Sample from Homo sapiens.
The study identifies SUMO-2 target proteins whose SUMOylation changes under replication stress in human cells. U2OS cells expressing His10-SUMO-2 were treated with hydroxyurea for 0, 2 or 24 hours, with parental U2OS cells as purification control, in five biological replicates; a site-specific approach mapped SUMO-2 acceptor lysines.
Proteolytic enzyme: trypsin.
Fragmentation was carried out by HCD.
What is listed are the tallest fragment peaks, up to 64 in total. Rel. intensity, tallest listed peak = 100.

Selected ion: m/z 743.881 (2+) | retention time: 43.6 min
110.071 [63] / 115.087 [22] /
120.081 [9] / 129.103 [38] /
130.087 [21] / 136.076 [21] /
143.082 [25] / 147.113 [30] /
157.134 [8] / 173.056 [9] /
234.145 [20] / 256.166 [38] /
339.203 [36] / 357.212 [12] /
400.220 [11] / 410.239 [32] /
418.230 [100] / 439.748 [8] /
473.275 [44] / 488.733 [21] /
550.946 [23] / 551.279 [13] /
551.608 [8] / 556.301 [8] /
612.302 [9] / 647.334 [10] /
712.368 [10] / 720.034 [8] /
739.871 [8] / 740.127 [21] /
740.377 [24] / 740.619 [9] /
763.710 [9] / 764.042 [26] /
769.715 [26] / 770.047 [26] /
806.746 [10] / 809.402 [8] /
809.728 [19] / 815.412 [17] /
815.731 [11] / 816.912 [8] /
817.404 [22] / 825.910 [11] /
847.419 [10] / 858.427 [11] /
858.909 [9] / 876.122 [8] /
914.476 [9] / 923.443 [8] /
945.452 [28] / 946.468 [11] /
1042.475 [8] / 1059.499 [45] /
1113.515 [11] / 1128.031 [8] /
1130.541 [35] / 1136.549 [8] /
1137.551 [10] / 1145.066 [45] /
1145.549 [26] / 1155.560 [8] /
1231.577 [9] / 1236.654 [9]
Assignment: [Carbamyl]-VLTANSNPSSPSAAK
How sure: high
Modified residues: carbamylation on the N-terminus
Monoisotopic mass: 1485.7423 Da
Explained intensity: 39%
Cleavages seen: 9 of 14
Measured neutral mass: 1485.747 Da
Annotated peaks: y11 (1059.499), y5 (473.275), y1-H2O (129.103), b2 (256.166), b3-H2O (339.203), y12 (1130.541), b4-H2O (410.239), y1 (147.113), y10 (945.452), b1 (143.082), a1 (115.087), y1-NH3 (130.087), b3 (357.212), y12-NH3 (1113.515), int LTAN (400.220), y9 (858.427), y7 (647.334), y13 (1231.577), b6-NH3 (612.302), y11-NH3 (1042.475)